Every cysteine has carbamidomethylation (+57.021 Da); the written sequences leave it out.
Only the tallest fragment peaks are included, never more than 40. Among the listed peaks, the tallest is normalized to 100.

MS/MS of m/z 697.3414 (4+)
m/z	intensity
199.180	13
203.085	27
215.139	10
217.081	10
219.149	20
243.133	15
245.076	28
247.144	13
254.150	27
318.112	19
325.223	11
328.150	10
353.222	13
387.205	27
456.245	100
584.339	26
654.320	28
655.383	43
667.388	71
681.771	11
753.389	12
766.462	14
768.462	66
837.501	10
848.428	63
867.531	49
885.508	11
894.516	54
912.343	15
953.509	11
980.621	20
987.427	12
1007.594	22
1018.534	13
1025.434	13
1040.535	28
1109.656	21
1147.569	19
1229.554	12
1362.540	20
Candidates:
* AMDEMN[Deamidated]GKEIEGEEIEIVLAKPPDK (fairly confident, 90%)
Modifications: deamidation on N6
Molecular formula: C119H196N28O44S2
From protein: Heterogeneous nuclear ribonucleoprotein R (HNRNPR, O43390)
Location: 390-414
Taxon: Homo sapiens
Stretches of unproven order: A1-M2, E4-I15, P22-K25
Fragment annotation: y4 at 456.25 | y5 +K at 584.34 | y6 +A at 655.38 | y7 +L at 768.46 | y8 +V at 867.53 | y9 +I at 980.62 | y10 +E at 1109.66 | b2 +AM at 203.09 | b3 +D at 318.11 | y12-H2O++ at 667.39 | int EI-CO at 215.14 | int DE-CO at 217.08 | int EI at 243.13 | int DE at 245.08

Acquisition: The sample is from Homo sapiens. Experimental condition: material: high-grade serous ovarian tumour tissue; clinical group: high-grade serous ovarian cancer. The proteins had been digested by trypsin. The fragmentation method was HCD.